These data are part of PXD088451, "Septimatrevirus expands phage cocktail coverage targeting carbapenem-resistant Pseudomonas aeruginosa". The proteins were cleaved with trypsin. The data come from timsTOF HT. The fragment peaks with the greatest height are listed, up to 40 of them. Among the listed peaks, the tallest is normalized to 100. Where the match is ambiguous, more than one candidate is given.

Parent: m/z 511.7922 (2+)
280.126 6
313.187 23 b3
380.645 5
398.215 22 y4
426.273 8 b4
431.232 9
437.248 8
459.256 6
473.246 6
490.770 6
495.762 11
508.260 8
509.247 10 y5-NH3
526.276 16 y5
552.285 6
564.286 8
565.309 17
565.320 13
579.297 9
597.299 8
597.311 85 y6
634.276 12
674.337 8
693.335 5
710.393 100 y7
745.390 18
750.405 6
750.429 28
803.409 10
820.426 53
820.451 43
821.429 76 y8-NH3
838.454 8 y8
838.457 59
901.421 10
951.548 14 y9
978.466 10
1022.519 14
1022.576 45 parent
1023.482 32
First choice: ALQLAQGGHK
Confidence: high
Runners-up: n/a
Monoisotopic mass: 1021.5669 Da | Explained intensity: 49% | Measured neutral mass: 1021.570 Da | Specificity: one end was not made by the enzyme